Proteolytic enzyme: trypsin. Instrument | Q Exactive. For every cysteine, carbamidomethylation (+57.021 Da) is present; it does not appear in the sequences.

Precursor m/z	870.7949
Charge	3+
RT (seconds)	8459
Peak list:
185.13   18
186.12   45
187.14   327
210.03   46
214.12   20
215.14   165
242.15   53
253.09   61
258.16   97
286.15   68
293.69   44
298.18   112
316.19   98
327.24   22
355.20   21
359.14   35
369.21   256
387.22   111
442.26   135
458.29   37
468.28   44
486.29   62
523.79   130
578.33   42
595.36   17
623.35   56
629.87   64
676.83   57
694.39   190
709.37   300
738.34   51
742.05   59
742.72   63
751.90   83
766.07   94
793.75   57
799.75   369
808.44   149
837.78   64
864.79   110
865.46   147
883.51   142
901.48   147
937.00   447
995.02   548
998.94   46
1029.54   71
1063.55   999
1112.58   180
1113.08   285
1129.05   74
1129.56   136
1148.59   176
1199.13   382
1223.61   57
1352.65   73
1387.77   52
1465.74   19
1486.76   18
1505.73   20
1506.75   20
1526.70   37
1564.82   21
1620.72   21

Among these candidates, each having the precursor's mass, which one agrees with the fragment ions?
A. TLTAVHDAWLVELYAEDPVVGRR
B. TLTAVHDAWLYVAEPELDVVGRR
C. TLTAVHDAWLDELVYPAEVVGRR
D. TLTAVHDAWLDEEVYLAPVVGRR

Option C: TLTAVHDAWLDELVYPAEVVGRR.

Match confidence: 0.99
Labelled peaks: 187.14 a(2), 215.14 b(2), 253.09 internal HD, 293.69 y(5)++, 298.18 b(3)-H2O, 316.19 b(3), 369.21 b(4)-H2O, 387.22 b(4), 442.26 y(8)++, 458.29 a(5), 468.28 b(5)-H2O, 486.29 b(5), 523.79 y(9)++, 595.36 a(6), 623.35 b(6), 629.87 y(11)++, 676.83 b(12)++, 694.39 y(12)++, 751.90 y(13)++, 808.44 y(14)++, 864.79 parent-H2O+++, 883.51 y(8), 901.48 y(15)++, 937.00 y(16)++, 1029.54 y(9)-NH3, 1112.58 y(19)++, 1113.08 y(19)++ M+1, 1223.61 b(11), 1352.65 b(12), 1387.77 y(12), 1465.74 b(13), 1564.82 b(14)